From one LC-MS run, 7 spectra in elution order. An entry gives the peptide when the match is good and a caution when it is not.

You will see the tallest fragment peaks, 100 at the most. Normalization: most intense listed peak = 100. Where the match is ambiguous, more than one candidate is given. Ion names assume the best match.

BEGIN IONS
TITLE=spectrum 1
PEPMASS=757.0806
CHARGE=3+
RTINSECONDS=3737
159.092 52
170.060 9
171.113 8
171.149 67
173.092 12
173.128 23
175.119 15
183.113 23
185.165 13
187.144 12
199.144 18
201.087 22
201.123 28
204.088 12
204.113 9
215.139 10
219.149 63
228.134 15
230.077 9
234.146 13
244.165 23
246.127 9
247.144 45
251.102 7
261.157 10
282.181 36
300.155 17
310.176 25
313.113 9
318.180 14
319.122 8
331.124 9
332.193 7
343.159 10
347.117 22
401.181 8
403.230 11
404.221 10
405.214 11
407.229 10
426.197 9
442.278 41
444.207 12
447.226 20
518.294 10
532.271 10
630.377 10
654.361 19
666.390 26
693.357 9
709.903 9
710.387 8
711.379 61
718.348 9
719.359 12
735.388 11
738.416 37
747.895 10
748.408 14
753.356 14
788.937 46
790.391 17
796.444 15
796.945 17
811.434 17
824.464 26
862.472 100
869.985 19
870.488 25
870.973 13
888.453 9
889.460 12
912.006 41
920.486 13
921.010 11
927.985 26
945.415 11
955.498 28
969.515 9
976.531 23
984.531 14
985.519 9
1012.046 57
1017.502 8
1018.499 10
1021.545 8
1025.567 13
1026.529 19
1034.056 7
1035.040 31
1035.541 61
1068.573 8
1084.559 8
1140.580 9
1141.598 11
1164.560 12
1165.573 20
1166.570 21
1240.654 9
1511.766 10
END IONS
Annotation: a2 at 171.149; y18²⁺ iso1 at 1035.541; y16-NH3²⁺ at 912.006; y18²⁺ at 1035.040; y2 at 310.176; y15²⁺ iso1 at 870.488; y15²⁺ at 869.985; y18-NH3²⁺ at 1026.529; b2 at 199.144; y14²⁺ iso1 at 796.945; y14²⁺ at 796.444; y16²⁺ at 920.486; y7²⁺ at 403.230; y19²⁺ at 1084.559
Match: VVDNTFTSVVRPFGPVIEYK at M+2 (confidence 0.35)
Neutral mass: 2268.220 Da (M+2 peak)

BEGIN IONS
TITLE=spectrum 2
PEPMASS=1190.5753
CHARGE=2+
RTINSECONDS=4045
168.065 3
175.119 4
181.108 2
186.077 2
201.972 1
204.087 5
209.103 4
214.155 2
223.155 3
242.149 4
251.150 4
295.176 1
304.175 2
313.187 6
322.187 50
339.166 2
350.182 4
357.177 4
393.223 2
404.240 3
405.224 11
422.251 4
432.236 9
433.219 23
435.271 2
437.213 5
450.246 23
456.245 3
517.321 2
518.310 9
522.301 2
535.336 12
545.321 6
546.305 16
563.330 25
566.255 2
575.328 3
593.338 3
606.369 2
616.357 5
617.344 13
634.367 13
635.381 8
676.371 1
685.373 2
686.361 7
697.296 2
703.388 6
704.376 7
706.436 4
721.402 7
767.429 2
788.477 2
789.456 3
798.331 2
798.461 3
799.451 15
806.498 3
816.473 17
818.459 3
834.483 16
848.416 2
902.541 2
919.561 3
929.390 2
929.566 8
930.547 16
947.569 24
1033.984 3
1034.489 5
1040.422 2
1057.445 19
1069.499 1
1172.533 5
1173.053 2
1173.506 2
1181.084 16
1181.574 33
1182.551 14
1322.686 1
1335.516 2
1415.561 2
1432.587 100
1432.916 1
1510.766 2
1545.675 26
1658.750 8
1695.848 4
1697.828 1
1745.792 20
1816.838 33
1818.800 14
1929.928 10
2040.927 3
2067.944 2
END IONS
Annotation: y11 at 1432.587; y2 at 322.187; y15 at 1816.838; p-NH3²⁺ at 1181.574; y12 at 1545.675; b5 at 563.330; b9 at 947.569; b4-NH3 at 433.219; b4 at 450.246; y14 at 1745.792; y8 at 1057.445; b8-H2O at 816.473; b8 at 834.483; b5-NH3 at 546.305; p-H2O²⁺ at 1181.084; b9-NH3 at 930.547; b6-NH3 at 617.344; b6 at 634.367; a5 at 535.336; y16 at 1929.928; b4-H2O at 432.236; y13 at 1658.750; b9-H2O at 929.566; b7 at 721.402; b7-NH3 at 704.376; b7-H2O at 703.388; b5-H2O at 545.321; b3 at 313.187; b6-H2O at 616.357; y17²⁺ iso1 at 1034.489; y3 at 437.213; b2 at 242.149; internal-HI at 251.150; y1 at 175.119; a4 at 422.251; internal-AH at 209.103; b18-NH3 at 2040.927; internal-HI-CO at 223.155; y17²⁺ at 1033.984; y11-NH3 at 1415.561; y10 at 1335.516; y4 at 566.255; a2 at 214.155; y2-H2O at 304.175; internal-AHIA at 393.223; y8-NH3 at 1040.422; y5 at 697.296; a6 at 606.369; internal-AH-CO at 181.108; internal-LAHI at 435.271; y7 at 929.390; b3-H2O at 295.176; y18²⁺ at 1069.499
Match: QLAHIASLIPYDQMTMEDFR at M+1 (confidence 0.99)
Elemental formula: C105H163N27O32S2
Protein: ATP synthase subunit d, mitochondrial (PSYICH_LOCUS6147, A0A9P0CL57)
Residues: 118-137
Neutral mass: 2379.136 Da (M+1 peak)

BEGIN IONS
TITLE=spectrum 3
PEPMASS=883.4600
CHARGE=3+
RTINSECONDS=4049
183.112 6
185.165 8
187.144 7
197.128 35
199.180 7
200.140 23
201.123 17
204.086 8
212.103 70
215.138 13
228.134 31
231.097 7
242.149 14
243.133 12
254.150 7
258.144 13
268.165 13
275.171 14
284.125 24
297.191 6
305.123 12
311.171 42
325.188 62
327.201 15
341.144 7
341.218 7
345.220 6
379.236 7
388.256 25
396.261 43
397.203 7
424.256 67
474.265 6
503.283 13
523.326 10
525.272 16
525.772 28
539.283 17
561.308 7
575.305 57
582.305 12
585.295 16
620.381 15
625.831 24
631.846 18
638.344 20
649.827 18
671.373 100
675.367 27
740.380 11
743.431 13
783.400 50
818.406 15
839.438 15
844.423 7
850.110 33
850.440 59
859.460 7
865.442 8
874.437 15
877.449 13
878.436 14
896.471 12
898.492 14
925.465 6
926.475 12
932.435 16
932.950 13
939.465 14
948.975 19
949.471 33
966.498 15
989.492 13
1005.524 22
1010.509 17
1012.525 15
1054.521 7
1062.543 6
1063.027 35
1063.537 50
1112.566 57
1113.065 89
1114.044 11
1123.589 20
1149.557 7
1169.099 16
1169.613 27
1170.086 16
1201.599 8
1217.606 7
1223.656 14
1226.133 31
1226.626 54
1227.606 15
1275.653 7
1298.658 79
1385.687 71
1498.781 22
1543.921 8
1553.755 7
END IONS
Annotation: y6 at 671.373; y21²⁺ iso1 at 1113.065; y12 at 1298.658; y13 at 1385.687; internal-PN at 212.103; b4 at 424.256; internal-PNI at 325.188; y24³⁺ iso1 at 850.440; b11²⁺ at 575.305; y21²⁺ at 1112.566; y23²⁺ iso1 at 1226.626; y20²⁺ iso1 at 1063.537; a4 at 396.261; b3 at 311.171; b2 at 197.128; y20²⁺ at 1063.027; y18²⁺ iso1 at 949.471; y24³⁺ at 850.110; internal-NI at 228.134; y23²⁺ at 1226.133; b13²⁺ at 675.367; y3 at 388.256; internal-PAD at 284.125; internal-NI-CO at 200.140; y19²⁺ at 1005.524; y14 at 1498.781; b6 at 638.344; y18²⁺ at 948.975; y12²⁺ at 649.827; b12²⁺ at 631.846; internal-PNIVD at 539.283; y9-NH3 at 1010.509; internal-IS at 201.123; y22²⁺ at 1169.099; internal-NIV at 327.201; y15²⁺ at 818.406; y2 at 275.171; y8 at 898.492; internal-LQ at 242.149; y2-NH3 at 258.144; p-NH3³⁺ at 877.449; y4 at 503.283; b5 at 523.326; y11 at 1201.599; y23-NH3²⁺ at 1217.606; y20-NH3²⁺ at 1054.521; internal-IS-H2O at 183.112
Match: VPNIVDIGGFHISPSSENLPADLQK at M+1 (confidence 0.99)
Elemental formula: C118H187N31O38
Protein: UDP-glucuronosyltransferase (PSYICH_LOCUS2902, A0A9P0CH27)
Residues: 256-280
Neutral mass: 2647.358 Da (M+1 peak)

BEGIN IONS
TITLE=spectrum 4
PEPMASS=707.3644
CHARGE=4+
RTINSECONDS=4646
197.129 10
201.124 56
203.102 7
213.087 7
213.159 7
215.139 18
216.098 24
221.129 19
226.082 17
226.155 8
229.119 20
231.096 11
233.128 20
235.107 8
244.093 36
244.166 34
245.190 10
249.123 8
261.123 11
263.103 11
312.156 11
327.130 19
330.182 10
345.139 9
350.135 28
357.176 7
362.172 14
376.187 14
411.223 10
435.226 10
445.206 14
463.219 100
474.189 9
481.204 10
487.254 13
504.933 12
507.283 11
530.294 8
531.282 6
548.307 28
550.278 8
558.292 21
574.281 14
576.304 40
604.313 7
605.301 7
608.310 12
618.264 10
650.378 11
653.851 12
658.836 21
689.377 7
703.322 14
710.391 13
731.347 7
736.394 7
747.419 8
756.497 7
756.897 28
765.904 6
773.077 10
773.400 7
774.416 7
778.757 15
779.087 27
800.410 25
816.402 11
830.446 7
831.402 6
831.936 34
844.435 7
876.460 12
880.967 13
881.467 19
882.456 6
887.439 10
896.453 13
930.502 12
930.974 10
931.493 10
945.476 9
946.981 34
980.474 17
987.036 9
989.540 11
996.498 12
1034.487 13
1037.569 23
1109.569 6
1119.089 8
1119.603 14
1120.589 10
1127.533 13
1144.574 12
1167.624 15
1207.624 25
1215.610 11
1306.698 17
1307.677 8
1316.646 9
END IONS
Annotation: y14²⁺ at 756.897; y15²⁺ at 800.410; b22-H2O²⁺ at 1207.624; y12²⁺ at 658.836; b8 at 980.474; b9 at 1127.533; y10 at 1144.574; y14³⁺ at 504.933; y11²⁺ at 608.310; y11 at 1215.610; y5 at 618.264; y4 at 481.204; y12 at 1316.646; y8 at 945.476; b10-NH3²⁺ at 605.301; y6-H2O²⁺ at 357.176; y6 at 731.347; b6 at 736.394; y7 at 844.435
Match: VKFDVFEDFVSPVTAAQTLLHSSC[+57.0215]K at M+1 (confidence 0.99)
Elemental formula: C128H197N31O39S
Protein: Importin N-terminal domain-containing protein (PSYICH_LOCUS637, A0A9P0G7Q8)
Residues: 378-402
Neutral mass: 2825.428 Da (M+1 peak)

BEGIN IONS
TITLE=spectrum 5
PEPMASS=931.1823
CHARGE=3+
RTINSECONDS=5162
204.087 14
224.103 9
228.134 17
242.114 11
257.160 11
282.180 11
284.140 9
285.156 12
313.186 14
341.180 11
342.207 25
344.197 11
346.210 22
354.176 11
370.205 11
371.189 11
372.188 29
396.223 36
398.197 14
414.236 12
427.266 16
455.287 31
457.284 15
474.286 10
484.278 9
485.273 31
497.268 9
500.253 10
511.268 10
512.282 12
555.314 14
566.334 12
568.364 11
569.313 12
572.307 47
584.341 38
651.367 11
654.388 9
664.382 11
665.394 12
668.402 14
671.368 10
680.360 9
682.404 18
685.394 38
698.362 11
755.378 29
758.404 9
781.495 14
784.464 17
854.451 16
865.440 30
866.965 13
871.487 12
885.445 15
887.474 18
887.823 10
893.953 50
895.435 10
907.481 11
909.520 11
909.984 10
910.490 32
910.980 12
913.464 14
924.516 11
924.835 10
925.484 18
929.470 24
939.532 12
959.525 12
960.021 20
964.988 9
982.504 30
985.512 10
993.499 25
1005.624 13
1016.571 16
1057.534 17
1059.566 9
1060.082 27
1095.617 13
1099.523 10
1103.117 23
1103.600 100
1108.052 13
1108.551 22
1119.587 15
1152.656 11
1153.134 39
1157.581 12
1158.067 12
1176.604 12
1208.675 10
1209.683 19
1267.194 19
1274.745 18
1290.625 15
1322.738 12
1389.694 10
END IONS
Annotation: b6 at 584.341; y19²⁺ iso1 at 910.490; b5 at 485.273; b4 at 372.188; y4 at 346.210; y20²⁺ iso1 at 960.021; b13-H2O at 1209.683; b9-NH3 at 854.451; b9 at 871.487; y20²⁺ at 959.525; b6-H2O at 566.334; b4-H2O at 354.176; b8-NH3²⁺ at 371.189; b3 at 257.160; p-NH3³⁺ at 924.516; b7 at 671.368; y19²⁺ at 909.984; b8 at 758.404; y22²⁺ at 1059.566
Match: AGKDLVSSLVSGLLTIGDRFGGALDGAAK at M+3 (confidence 0.90)
Elemental formula: C122H206N34O40
Protein: ATP-citrate synthase (PSYICH_LOCUS3022, A0A9P0CK62)
Residues: 914-942
Neutral mass: 2790.525 Da (M+3 peak)

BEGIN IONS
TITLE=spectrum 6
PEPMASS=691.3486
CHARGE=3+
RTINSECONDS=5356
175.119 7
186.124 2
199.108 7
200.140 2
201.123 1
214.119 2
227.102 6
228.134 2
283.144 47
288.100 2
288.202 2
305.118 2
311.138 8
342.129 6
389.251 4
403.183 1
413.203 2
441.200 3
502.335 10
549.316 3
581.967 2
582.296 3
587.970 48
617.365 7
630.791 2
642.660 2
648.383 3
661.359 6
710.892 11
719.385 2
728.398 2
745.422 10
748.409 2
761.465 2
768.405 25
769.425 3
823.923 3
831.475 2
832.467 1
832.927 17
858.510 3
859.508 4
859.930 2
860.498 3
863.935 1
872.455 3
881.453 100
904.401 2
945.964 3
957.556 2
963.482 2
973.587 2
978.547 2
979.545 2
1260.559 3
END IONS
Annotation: y15²⁺ at 881.453; y15³⁺ at 587.970; a2 at 283.144; y13²⁺ at 768.405; y14²⁺ at 832.927; y12²⁺ at 710.892; y4 at 502.335; y6 at 745.422; b2 at 311.138; internal-PE-CO at 199.108; y1 at 175.119; y5 at 617.365; internal-PE at 227.102; y11²⁺ at 661.359; internal-PED at 342.129; y3 at 389.251; y7 at 858.510; internal-PEDV at 441.200; y14-H2O²⁺ at 823.923; y15-H2O²⁺ at 872.455; y3-H2O²⁺ at 186.124; y2 at 288.202; y6-NH3 at 728.398
Match: FYPEDVAQELIQDITLR + a sodium ion in place of a proton (+21.982 Da) (site open) (confidence 0.90)
Protein: Moesin/ezrin/radixin homolog 1 (PSYICH_LOCUS7310, A0A9P0GAJ8)
Residues: 86-102
Neutral mass: 2071.024 Da

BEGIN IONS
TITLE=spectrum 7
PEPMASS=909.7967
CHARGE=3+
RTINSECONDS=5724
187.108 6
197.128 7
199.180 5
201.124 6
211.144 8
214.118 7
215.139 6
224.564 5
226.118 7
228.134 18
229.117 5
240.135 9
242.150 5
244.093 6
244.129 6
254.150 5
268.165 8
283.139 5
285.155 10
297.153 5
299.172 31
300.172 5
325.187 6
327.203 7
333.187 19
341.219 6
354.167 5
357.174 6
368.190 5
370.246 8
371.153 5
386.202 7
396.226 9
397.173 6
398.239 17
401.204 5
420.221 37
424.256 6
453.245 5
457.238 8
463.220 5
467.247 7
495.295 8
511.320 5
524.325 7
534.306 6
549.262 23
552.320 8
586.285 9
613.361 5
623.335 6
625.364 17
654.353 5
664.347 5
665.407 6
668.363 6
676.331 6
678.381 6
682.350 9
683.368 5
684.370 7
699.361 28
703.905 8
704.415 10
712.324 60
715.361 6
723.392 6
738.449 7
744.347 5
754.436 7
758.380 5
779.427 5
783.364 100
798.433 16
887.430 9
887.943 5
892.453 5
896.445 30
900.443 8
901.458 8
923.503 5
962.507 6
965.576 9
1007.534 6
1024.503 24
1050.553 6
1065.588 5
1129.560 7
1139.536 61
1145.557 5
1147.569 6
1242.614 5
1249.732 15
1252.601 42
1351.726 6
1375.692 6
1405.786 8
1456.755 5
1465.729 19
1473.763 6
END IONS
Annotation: y7 at 783.364; y10 at 1139.536; y6 at 712.324; y11 at 1252.601; y4 at 420.221; b3 at 299.172; y8 at 896.445; b7 at 699.361; y9 at 1024.503; y5 at 549.262; y3 at 333.187; y13 at 1465.729; internal-IN at 228.134; b8 at 798.433; b7-NH3 at 682.350; b6 at 586.285; b5 at 457.238; internal-NV at 214.118; b4 at 386.202; b11-H2O at 1129.560; internal-INV at 327.203; internal-DQ at 244.093; b14 at 1473.763; b11 at 1147.569; internal-LS at 201.124; internal-LDQ at 357.174; internal-QI at 242.150; b4-H2O at 368.190; b12-H2O at 1242.614; internal-LSAE at 401.204; internal-DSFI at 463.220; internal-LD at 229.117; b14-NH3 at 1456.755
Match: NALSAELVDSFINVLDQIAYESSAR at M+2 (confidence 0.98)
Elemental formula: C119H189N31O42
Protein: Methylglutaconyl-CoA hydratase (PSYICH_LOCUS5889, A0A9P0CMJ8)
Residues: 48-72
Neutral mass: 2726.368 Da (M+2 peak)

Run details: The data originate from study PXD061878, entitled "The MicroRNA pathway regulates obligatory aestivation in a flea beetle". Origin (species): Psylliodes chrysocephalus. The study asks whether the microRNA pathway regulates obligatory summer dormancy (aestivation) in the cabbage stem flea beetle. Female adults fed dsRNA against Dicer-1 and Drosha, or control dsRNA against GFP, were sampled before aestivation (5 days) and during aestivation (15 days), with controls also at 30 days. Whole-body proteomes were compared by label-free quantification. Sample conditions: material: whole body, adult females (pool of 4). Enzyme used for proteolysis: trypsin. Instrument used: Q Exactive. Fragmentation used: HCD.